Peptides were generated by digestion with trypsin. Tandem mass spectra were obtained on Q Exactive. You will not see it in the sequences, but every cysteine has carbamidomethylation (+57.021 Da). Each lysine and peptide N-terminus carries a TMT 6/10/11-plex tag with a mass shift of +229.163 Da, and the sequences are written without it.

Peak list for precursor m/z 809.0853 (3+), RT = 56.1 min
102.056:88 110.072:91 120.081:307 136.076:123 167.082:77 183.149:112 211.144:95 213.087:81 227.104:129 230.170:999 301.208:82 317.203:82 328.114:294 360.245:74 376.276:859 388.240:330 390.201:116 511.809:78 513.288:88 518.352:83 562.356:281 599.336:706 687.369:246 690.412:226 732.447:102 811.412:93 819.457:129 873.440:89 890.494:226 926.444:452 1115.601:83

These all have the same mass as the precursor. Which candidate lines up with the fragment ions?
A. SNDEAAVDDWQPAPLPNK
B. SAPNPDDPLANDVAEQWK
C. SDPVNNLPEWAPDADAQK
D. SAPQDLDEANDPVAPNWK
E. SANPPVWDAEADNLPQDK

Best fit: B

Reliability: 99%
Explained peaks:
  376.28 y1
  562.36 y2
  690.41 y3
  819.46 y4
  890.49 y5
  317.20 b1
  388.24 b2
  599.34 b4
  811.41 b6
  926.44 b7
  360.25 a2
  183.15 int PL-CO
  211.14 int PL
  213.09 int PD
  328.11 int PDD
  102.06 imm. E
  230.17 whole tag